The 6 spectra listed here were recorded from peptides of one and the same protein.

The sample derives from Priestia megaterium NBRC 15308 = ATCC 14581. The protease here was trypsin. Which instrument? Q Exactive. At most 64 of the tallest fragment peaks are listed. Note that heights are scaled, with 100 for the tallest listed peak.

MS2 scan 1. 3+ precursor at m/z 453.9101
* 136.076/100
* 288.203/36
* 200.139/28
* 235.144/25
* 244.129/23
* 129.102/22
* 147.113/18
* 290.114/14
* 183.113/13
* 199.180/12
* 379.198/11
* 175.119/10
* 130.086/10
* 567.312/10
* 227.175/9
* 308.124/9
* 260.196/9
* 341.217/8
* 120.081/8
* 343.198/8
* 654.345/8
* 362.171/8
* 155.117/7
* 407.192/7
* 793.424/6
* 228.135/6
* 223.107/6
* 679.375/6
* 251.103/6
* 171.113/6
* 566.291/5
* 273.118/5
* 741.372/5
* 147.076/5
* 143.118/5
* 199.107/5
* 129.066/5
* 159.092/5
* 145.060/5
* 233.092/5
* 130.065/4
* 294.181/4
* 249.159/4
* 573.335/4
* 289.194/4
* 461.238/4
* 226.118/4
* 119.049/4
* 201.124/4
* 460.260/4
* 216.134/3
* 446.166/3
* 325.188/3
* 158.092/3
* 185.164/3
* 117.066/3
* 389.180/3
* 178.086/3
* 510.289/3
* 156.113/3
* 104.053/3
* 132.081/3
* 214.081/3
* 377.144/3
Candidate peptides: {"VYSGVLSSGSYIK": "very high"}
Assigned peaks:
* 136.076/100 immonium Y
* 288.203/36 unassigned
* 200.139/28 unassigned
* 235.144/25 a2
* 244.129/23 int SGV
* 129.102/22 y1-H2O
* 147.113/18 y1
* 290.114/14 int YSG-H2O
* 183.113/13 unassigned
* 199.180/12 unassigned
* 379.198/11 a4
* 175.119/10 unassigned
* 130.086/10 y1-NH3
* 567.312/10 y5
* 227.175/9 unassigned
* 308.124/9 int YSG
* 260.196/9 y2
* 341.217/8 unassigned
* 120.081/8 unassigned
* 343.198/8 unassigned
* 654.345/8 y6
* 362.171/8 unassigned
* 155.117/7 unassigned
* 407.192/7 b4
* 793.424/6 unassigned
* 228.135/6 unassigned
* 223.107/6 unassigned
* 679.375/6 unassigned
* 251.103/6 unassigned
* 171.113/6 unassigned
* 566.291/5 unassigned
* 273.118/5 unassigned
* 741.372/5 y7
* 147.076/5 unassigned
* 143.118/5 unassigned
* 199.107/5 unassigned
* 129.066/5 unassigned
* 159.092/5 unassigned
* 145.060/5 unassigned
* 233.092/5 unassigned
* 130.065/4 unassigned
* 294.181/4 unassigned
* 249.159/4 unassigned
* 573.335/4 unassigned
* 289.194/4 unassigned
* 461.238/4 unassigned
* 226.118/4 int SGV-H2O
* 119.049/4 unassigned
* 201.124/4 unassigned
* 460.260/4 unassigned
* 216.134/3 unassigned
* 446.166/3 unassigned
* 325.188/3 unassigned
* 158.092/3 unassigned
* 185.164/3 unassigned
* 117.066/3 unassigned
* 389.180/3 b4-H2O
* 178.086/3 unassigned
* 510.289/3 y4
* 156.113/3 unassigned
* 104.053/3 unassigned
* 132.081/3 unassigned
* 214.081/3 unassigned
* 377.144/3 unassigned

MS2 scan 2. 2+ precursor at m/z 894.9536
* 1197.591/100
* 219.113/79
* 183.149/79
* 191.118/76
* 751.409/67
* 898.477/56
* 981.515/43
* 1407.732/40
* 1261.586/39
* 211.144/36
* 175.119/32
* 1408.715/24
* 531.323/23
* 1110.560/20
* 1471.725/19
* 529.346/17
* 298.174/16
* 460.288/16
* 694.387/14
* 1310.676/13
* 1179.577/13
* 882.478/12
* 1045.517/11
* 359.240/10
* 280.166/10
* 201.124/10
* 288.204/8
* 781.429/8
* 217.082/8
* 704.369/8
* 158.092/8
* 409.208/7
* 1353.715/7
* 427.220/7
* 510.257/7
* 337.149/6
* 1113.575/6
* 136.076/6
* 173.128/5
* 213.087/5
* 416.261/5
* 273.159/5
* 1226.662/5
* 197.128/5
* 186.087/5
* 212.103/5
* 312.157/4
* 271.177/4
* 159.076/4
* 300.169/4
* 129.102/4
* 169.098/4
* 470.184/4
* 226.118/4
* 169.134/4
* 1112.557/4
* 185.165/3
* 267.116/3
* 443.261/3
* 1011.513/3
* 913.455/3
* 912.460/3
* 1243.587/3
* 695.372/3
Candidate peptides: {"AFVPLSEM(ox)FGYATALR": "very high"}
Assigned peaks:
* 1197.591/100 y11-CH4SO
* 219.113/79 b2
* 183.149/79 int PL-CO
* 191.118/76 a2
* 751.409/67 y7
* 898.477/56 y8
* 981.515/43 y9-CH4SO
* 1407.732/40 y13-CH4SO
* 1261.586/39 y11
* 211.144/36 int PL
* 175.119/32 y1
* 1408.715/24 unassigned
* 531.323/23 y5
* 1110.560/20 y10-CH4SO
* 1471.725/19 y13
* 529.346/17 unassigned
* 298.174/16 int PLS
* 460.288/16 y4
* 694.387/14 y6
* 1310.676/13 y12-CH4SO
* 1179.577/13 unassigned
* 882.478/12 unassigned
* 1045.517/11 y9
* 359.240/10 y3
* 280.166/10 int PLS-H2O
* 201.124/10 int LS
* 288.204/8 y2
* 781.429/8 unassigned
* 217.082/8 int SE
* 704.369/8 unassigned
* 158.092/8 y1-NH3
* 409.208/7 unassigned
* 1353.715/7 unassigned
* 427.220/7 int PLSE
* 510.257/7 unassigned
* 337.149/6 unassigned
* 1113.575/6 unassigned
* 136.076/6 immonium Y
* 173.128/5 int LS-CO
* 213.087/5 unassigned
* 416.261/5 unassigned
* 273.159/5 unassigned
* 1226.662/5 unassigned
* 197.128/5 int VP
* 186.087/5 unassigned
* 212.103/5 unassigned
* 312.157/4 unassigned
* 271.177/4 y2-NH3
* 159.076/4 unassigned
* 300.169/4 b3-H2O
* 129.102/4 unassigned
* 169.098/4 unassigned
* 470.184/4 unassigned
* 226.118/4 unassigned
* 169.134/4 int VP-CO
* 1112.557/4 unassigned
* 185.165/3 unassigned
* 267.116/3 unassigned
* 443.261/3 y4-NH3
* 1011.513/3 unassigned
* 913.455/3 unassigned
* 912.460/3 unassigned
* 1243.587/3 y11-H2O
* 695.372/3 unassigned
Likely co-fragmented peptide: NAQDGVSLIQTAEGALTETHDILQR, charge 3, m/z 894.12; its peaks: b2 186.087, y3 416.261, y4 529.346, y6 781.429, y7 882.478, y12 1353.715

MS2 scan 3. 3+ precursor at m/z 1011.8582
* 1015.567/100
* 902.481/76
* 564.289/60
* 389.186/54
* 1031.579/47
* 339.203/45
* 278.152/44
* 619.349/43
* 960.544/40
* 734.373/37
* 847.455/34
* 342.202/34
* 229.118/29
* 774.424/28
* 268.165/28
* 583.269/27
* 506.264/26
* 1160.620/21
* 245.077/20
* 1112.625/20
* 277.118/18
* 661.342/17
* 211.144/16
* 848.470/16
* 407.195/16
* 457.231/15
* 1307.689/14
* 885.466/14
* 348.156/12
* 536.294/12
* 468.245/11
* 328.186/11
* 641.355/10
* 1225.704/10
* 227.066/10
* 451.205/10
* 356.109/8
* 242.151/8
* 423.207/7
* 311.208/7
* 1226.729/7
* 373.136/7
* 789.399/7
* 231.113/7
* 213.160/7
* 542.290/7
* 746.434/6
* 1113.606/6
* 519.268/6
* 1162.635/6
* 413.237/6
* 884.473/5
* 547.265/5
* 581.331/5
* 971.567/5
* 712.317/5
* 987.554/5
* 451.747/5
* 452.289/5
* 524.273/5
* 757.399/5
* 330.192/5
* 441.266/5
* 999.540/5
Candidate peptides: {"LGANAHPIQLPIGAEDEFEAIIDLVEMK": "very high"}
Assigned peaks:
* 1015.567/100 b10
* 902.481/76 b9
* 564.289/60 b6
* 389.186/54 y3-H2O
* 1031.579/47 y9
* 339.203/45 int PIQ
* 278.152/44 y2
* 619.349/43 y5
* 960.544/40 y8
* 734.373/37 y6
* 847.455/34 y7
* 342.202/34 int IID
* 229.118/29 int ID
* 774.424/28 b8
* 268.165/28 int PIG
* 583.269/27 int PIGAED
* 506.264/26 y4
* 1160.620/21 y10
* 245.077/20 int ED
* 1112.625/20 b11
* 277.118/18 int EF
* 661.342/17 b7
* 211.144/16 int PI
* 848.470/16 unassigned
* 407.195/16 y3
* 457.231/15 int DLVE
* 1307.689/14 y11
* 885.466/14 unassigned
* 348.156/12 int FEA
* 536.294/12 a6
* 468.245/11 int PIGAE
* 328.186/11 int DLV
* 641.355/10 unassigned
* 1225.704/10 b12
* 227.066/10 int ED-H2O
* 451.205/10 unassigned
* 356.109/8 unassigned
* 242.151/8 b3
* 423.207/7 unassigned
* 311.208/7 unassigned
* 1226.729/7 unassigned
* 373.136/7 int GAED
* 789.399/7 unassigned
* 231.113/7 unassigned
* 213.160/7 int LV
* 542.290/7 unassigned
* 746.434/6 a8
* 1113.606/6 unassigned
* 519.268/6 unassigned
* 1162.635/6 unassigned
* 413.237/6 int AIID
* 884.473/5 b9-H2O
* 547.265/5 b6-NH3
* 581.331/5 unassigned
* 971.567/5 unassigned
* 712.317/5 unassigned
* 987.554/5 unassigned
* 451.747/5 b9++
* 452.289/5 int PIQL
* 524.273/5 unassigned
* 757.399/5 b8-NH3
* 330.192/5 unassigned
* 441.266/5 unassigned
* 999.540/5 unassigned

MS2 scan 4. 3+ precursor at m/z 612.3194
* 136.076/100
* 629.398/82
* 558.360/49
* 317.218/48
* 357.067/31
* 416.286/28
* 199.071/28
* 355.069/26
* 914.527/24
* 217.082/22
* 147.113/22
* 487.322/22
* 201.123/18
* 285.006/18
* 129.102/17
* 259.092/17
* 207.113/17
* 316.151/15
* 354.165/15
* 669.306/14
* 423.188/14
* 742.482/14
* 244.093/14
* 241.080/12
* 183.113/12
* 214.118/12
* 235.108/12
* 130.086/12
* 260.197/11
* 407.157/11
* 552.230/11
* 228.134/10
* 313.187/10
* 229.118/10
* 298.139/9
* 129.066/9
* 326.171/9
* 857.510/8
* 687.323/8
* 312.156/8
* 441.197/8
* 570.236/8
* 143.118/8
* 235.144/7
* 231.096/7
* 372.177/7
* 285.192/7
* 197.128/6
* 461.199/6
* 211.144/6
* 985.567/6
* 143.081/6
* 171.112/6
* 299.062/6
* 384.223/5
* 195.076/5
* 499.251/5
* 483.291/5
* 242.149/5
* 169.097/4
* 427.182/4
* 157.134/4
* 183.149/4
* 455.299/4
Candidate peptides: {"EEISEVYAGDIAAAVGLK": "very high"}
Assigned peaks:
* 136.076/100 immonium Y
* 629.398/82 y7
* 558.360/49 y6
* 317.218/48 y3
* 357.067/31 unassigned
* 416.286/28 y4
* 199.071/28 int SE-H2O
* 355.069/26 unassigned
* 914.527/24 y10
* 217.082/22 int SE
* 147.113/22 y1
* 487.322/22 y5
* 201.123/18 int IS
* 285.006/18 unassigned
* 129.102/17 y1-H2O
* 259.092/17 b2
* 207.113/17 int YA-CO
* 316.151/15 int SEV
* 354.165/15 b3-H2O
* 669.306/14 b6-H2O
* 423.188/14 unassigned
* 742.482/14 y8
* 244.093/14 int AGD
* 241.080/12 b2-H2O
* 183.113/12 int IS-H2O
* 214.118/12 int AAA
* 235.108/12 int YA
* 130.086/12 y1-NH3
* 260.197/11 y2
* 407.157/11 int YAGD
* 552.230/11 unassigned
* 228.134/10 int AVG
* 313.187/10 int AAAV
* 229.118/10 int EV
* 298.139/9 int SEV-H2O
* 129.066/9 int AG
* 326.171/9 unassigned
* 857.510/8 y9
* 687.323/8 b6
* 312.156/8 unassigned
* 441.197/8 b4-H2O
* 570.236/8 b5-H2O
* 143.118/8 int AV-CO
* 235.144/7 unassigned
* 231.096/7 a2
* 372.177/7 b3
* 285.192/7 unassigned
* 197.128/6 unassigned
* 461.199/6 unassigned
* 211.144/6 unassigned
* 985.567/6 y11
* 143.081/6 int AA
* 171.112/6 int AV
* 299.062/6 unassigned
* 384.223/5 unassigned
* 195.076/5 unassigned
* 499.251/5 unassigned
* 483.291/5 unassigned
* 242.149/5 int AAV
* 169.097/4 unassigned
* 427.182/4 unassigned
* 157.134/4 unassigned
* 183.149/4 unassigned
* 455.299/4 unassigned

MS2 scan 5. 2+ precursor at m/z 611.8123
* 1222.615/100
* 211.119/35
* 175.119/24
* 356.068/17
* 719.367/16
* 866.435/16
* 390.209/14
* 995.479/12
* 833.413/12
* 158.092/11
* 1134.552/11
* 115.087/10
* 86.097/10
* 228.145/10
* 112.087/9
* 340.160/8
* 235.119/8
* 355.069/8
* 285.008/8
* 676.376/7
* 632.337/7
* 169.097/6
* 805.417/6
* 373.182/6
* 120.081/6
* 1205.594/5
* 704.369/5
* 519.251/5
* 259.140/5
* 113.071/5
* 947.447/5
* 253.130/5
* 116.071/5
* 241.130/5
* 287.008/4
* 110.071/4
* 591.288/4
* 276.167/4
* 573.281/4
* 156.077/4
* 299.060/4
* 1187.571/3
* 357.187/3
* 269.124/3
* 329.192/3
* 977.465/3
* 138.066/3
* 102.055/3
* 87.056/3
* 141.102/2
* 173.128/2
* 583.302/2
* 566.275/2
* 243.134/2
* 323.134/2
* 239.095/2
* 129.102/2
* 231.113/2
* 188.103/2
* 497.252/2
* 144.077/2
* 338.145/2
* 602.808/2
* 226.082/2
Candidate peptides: {"AREFSLENTR": "very high"}
Assigned peaks:
* 1222.615/100 p
* 211.119/35 b2-NH3
* 175.119/24 y1
* 356.068/17 unassigned
* 719.367/16 y6
* 866.435/16 y7
* 390.209/14 y3
* 995.479/12 y8
* 833.413/12 b7
* 158.092/11 y1-NH3
* 1134.552/11 y9-NH3
* 115.087/10 unassigned
* 86.097/10 immonium L/I
* 228.145/10 b2
* 112.087/9 immonium R-NH3
* 340.160/8 b3-NH3
* 235.119/8 unassigned
* 355.069/8 unassigned
* 285.008/8 unassigned
* 676.376/7 a6
* 632.337/7 y5
* 169.097/6 unassigned
* 805.417/6 a7
* 373.182/6 y3-NH3
* 120.081/6 immonium F
* 1205.594/5 unassigned
* 704.369/5 b6
* 519.251/5 y4
* 259.140/5 y2-NH3
* 113.071/5 unassigned
* 947.447/5 unassigned
* 253.130/5 unassigned
* 116.071/5 unassigned
* 241.130/5 unassigned
* 287.008/4 unassigned
* 110.071/4 unassigned
* 591.288/4 b5
* 276.167/4 y2
* 573.281/4 b5-H2O
* 156.077/4 unassigned
* 299.060/4 unassigned
* 1187.571/3 unassigned
* 357.187/3 b3
* 269.124/3 unassigned
* 329.192/3 a3
* 977.465/3 y8-H2O
* 138.066/3 unassigned
* 102.055/3 immonium E
* 87.056/3 immonium N
* 141.102/2 unassigned
* 173.128/2 unassigned
* 583.302/2 unassigned
* 566.275/2 unassigned
* 243.134/2 int LE
* 323.134/2 unassigned
* 239.095/2 unassigned
* 129.102/2 unassigned
* 231.113/2 unassigned
* 188.103/2 unassigned
* 497.252/2 unassigned
* 144.077/2 unassigned
* 338.145/2 unassigned
* 602.808/2 p-H2O++
* 226.082/2 unassigned

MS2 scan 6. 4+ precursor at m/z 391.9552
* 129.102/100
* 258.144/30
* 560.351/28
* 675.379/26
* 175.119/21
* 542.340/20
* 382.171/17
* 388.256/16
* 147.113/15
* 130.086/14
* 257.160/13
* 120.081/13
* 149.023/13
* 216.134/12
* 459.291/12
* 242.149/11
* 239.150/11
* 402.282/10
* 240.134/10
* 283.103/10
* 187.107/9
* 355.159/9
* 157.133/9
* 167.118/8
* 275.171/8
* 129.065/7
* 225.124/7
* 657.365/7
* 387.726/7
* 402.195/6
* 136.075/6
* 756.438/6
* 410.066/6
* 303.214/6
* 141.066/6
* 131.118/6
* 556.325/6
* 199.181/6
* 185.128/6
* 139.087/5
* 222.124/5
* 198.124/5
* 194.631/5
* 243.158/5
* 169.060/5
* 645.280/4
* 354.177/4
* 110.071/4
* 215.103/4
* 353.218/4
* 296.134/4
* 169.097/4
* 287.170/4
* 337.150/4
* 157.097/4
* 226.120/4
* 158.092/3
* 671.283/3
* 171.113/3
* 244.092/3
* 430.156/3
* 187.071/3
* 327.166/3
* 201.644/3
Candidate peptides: {"SKADQDKMTTALQK": "very high"}
Assigned peaks:
* 129.102/100 y1-H2O
* 258.144/30 y2-NH3
* 560.351/28 unassigned
* 675.379/26 unassigned
* 175.119/21 unassigned
* 542.340/20 unassigned
* 382.171/17 unassigned
* 388.256/16 y3
* 147.113/15 y1
* 130.086/14 y1-NH3
* 257.160/13 y2-H2O
* 120.081/13 unassigned
* 149.023/13 unassigned
* 216.134/12 b2
* 459.291/12 y4
* 242.149/11 unassigned
* 239.150/11 unassigned
* 402.282/10 unassigned
* 240.134/10 unassigned
* 283.103/10 unassigned
* 187.107/9 unassigned
* 355.159/9 unassigned
* 157.133/9 unassigned
* 167.118/8 unassigned
* 275.171/8 y2
* 129.065/7 unassigned
* 225.124/7 unassigned
* 657.365/7 unassigned
* 387.726/7 unassigned
* 402.195/6 b4
* 136.075/6 unassigned
* 756.438/6 unassigned
* 410.066/6 unassigned
* 303.214/6 unassigned
* 141.066/6 unassigned
* 131.118/6 unassigned
* 556.325/6 unassigned
* 199.181/6 unassigned
* 185.128/6 unassigned
* 139.087/5 unassigned
* 222.124/5 unassigned
* 198.124/5 b2-H2O
* 194.631/5 y3++
* 243.158/5 unassigned
* 169.060/5 unassigned
* 645.280/4 b6
* 354.177/4 unassigned
* 110.071/4 unassigned
* 215.103/4 unassigned
* 353.218/4 unassigned
* 296.134/4 unassigned
* 169.097/4 unassigned
* 287.170/4 b3
* 337.150/4 unassigned
* 157.097/4 unassigned
* 226.120/4 unassigned
* 158.092/3 unassigned
* 671.283/3 unassigned
* 171.113/3 unassigned
* 244.092/3 unassigned
* 430.156/3 int ADQD
* 187.071/3 unassigned
* 327.166/3 unassigned
* 201.644/3 unassigned

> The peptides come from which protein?
Elongation factor G (fusA, A0A0B6ALB8).

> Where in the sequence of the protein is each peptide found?
AREFSLENTR (2-11), LGANAHPIQLPIGAEDEFEAIIDLVEMK (155-182), VYSGVLSSGSYIK (329-341), EEISEVYAGDIAAAVGLK (363-380), SKADQDKMTTALQK (415-428), AFVPLSEMFGYATALR (643-658).

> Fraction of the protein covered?
Coverage by residue: 99 of 692 (14%).